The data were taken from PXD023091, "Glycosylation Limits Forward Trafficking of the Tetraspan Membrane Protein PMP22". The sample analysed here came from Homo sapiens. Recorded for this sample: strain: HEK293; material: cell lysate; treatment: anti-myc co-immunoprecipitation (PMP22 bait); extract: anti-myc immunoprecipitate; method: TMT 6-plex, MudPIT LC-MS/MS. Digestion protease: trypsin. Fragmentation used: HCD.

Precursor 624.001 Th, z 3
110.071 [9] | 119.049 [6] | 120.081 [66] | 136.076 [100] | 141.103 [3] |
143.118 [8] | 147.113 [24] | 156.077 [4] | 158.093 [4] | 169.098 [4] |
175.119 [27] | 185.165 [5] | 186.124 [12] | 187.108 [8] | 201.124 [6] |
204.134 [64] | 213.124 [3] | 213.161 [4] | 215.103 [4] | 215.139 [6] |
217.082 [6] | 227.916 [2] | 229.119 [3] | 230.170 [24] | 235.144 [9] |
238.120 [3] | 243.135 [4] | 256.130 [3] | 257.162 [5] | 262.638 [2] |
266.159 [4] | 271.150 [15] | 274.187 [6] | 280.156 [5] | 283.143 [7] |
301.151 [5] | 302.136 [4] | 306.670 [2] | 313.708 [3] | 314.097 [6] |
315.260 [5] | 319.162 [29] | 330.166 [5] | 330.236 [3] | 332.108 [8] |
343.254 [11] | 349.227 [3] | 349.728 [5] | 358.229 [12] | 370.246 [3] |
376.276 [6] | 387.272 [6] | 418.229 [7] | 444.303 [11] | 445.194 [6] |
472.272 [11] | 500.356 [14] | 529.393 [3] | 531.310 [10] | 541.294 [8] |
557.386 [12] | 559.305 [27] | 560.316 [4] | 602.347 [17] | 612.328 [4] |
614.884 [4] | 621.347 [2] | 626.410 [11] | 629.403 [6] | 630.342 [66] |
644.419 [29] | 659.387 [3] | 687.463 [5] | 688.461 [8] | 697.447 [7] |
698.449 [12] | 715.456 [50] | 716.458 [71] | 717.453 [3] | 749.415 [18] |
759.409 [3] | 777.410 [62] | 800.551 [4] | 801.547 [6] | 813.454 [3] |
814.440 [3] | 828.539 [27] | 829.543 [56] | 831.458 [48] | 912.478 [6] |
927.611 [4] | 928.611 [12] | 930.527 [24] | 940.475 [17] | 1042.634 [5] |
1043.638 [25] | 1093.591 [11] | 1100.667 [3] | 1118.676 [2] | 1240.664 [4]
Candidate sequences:
* [+229.1629]-QNSAFYVDSELLVR - 0.99
Elemental formula: C81[13C]4H133N20[15N]O26 | Matched intensity: 51% | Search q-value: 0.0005 | Protein match: Cell death regulator Aven (AVEN, Q9NQS1) | Neutral mass: 1868.981 Da | Order not fixed by the main ion series: D8-S9
Peak assignments:
- 120.081: imm. F
- 136.076: imm. Y
- 158.093: y1-17
- 175.119: y1
- 185.165: internal-LV-28
- 187.108: internal-VD-28
- 213.161: internal-LV
- 215.103: internal-VD
- 215.139: internal-EL-28
- 217.082: internal-SE
- 230.170: tag ion
- 243.135: internal-EL
- 257.162: y2-17
- 274.187: y2
- 302.136: internal-VDS
- 314.097: internal-DSE-18
- 330.166: internal-SEL
- 330.236: a1
- 332.108: internal-DSE
- 358.229: b1
- 370.246: y3-17
- 387.272: y3
- 445.194: internal-DSEL
- 472.272: b2
- 500.356: y4
- 531.310: a3
- 541.294: b3-18
- 559.305: b3
- 602.347: a4
- 612.328: b4-18
- 629.403: y5
- 630.342: b4
- 749.415: a5
- 777.410: b5
- 813.454: y7-18
- 814.440: y7-17
- 831.458: y7
- 912.478: a6
- 930.527: y8
- 940.475: b6
- 1093.591: y9
- 1240.664: y10